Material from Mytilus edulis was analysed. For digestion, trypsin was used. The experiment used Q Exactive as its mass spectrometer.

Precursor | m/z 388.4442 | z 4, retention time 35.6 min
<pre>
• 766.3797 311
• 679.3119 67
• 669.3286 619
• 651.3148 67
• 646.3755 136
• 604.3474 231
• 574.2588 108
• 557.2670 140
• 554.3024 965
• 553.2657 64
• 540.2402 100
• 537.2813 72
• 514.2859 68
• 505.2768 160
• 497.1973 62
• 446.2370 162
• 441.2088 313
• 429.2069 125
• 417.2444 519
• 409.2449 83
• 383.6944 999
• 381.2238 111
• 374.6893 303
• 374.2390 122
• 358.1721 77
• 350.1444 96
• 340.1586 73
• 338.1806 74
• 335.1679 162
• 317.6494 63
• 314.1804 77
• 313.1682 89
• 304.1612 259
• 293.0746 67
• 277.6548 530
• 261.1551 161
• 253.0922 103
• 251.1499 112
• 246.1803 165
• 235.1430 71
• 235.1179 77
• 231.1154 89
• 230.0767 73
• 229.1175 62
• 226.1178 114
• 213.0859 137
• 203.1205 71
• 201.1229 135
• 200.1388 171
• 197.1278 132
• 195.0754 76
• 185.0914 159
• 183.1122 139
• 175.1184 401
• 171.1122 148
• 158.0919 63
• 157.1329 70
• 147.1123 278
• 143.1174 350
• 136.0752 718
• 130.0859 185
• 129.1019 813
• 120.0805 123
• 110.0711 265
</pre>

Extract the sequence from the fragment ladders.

A neutral mass of 1549.748 Da follows from the precursor at m/z 388.4442 with charge 4+.

y series, C-terminal residue first, counted from water plus a proton (19.018):
y1 175.1184: +156.1006 = R
y2 304.1612: +129.0428 = E
y3 417.2444: +113.0832 = L/I
y4 554.3024: +137.0580 = H
y5 669.3286: +115.0262 = D
y6 766.3797: +97.0511 = P
Mass difference, last y ion to MH+: 784.38 = unidentified residues

Take a proton (1.007) as the start and read the b series from the N-terminus:
b2 200.1388: +199.1315 = possibly A + K
b3 314.1804: +114.0416 = N
b4 429.2069: +115.0265 = D
b5 557.2670: +128.0601 = Q

The complement of y 766.3797 lies 228.12 from b 557.2670: possibly D + L/I, or E + V

What the steps support is [199.1315]NDQ[228.12]PDHLER; they leave the rest open. Read L as L or I.

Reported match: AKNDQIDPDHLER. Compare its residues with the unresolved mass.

AK weighs 199.132, for the gap of 199.1315.
ID weighs 228.111, for the gap of 228.12.
The peptide's calculated mass is 1549.748 Da.

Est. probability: 0.98
Peak assignments:
imm(H): 110.0711
y1-NH3: 158.0919
y1: 175.1184
b2-NH3: 183.1122
int. DP-CO: 185.0914
b2: 200.1388
int. ID-CO: 201.1229
int. DP: 213.0859
int. ID: 229.1175
int. ND: 230.0767
int. HL: 251.1499
int. DH: 253.0922
y4++: 277.6548
y2: 304.1612
b3: 314.1804
y5++: 335.1679
int. PDH: 350.1444
int. KND: 358.1721
y6-H2O++: 374.6893
y6++: 383.6944
y3: 417.2444
b4: 429.2069
y7++: 441.2088
y4-NH3: 537.2813
b5-NH3: 540.2402
y9-NH3++: 553.2657
y4: 554.3024
b5: 557.2670
y5-H2O: 651.3148
y5: 669.3286
y6: 766.3797